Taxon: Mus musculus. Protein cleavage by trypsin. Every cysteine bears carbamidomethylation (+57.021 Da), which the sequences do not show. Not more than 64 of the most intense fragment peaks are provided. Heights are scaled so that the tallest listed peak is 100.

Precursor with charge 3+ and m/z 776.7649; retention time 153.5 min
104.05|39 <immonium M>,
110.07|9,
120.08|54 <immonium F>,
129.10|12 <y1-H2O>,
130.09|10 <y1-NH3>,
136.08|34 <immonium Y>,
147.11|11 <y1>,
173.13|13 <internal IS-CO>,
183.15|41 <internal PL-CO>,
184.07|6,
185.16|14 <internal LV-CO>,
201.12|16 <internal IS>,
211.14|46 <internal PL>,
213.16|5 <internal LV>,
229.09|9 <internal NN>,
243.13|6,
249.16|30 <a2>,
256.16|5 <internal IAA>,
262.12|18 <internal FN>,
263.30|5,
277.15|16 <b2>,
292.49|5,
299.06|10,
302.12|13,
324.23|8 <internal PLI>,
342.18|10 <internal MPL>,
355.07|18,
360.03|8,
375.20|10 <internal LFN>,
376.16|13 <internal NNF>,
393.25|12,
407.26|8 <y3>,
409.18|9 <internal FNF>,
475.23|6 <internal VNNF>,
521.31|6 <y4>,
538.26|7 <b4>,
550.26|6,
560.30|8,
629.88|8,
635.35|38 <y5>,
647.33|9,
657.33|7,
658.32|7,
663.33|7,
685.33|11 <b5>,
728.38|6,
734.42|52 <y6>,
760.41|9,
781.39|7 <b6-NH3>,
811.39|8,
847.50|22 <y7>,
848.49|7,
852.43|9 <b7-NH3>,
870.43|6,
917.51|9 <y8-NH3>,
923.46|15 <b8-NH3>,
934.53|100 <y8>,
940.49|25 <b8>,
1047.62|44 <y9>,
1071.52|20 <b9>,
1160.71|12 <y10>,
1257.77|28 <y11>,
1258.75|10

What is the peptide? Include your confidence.
YLFNFIAAMPLISLVNNFLK [99%]

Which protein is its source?
ATP-binding cassette sub-family D member 3 (Abcd3, P55096), residues 125 to 144.

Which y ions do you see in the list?
y1, y3, y4, y5, y6, y7, y8, y9, y10 and y11.

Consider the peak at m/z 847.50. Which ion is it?
m/z 847.50 represents y7, namely the last 7 residues (LVNNFLK), charge 1+.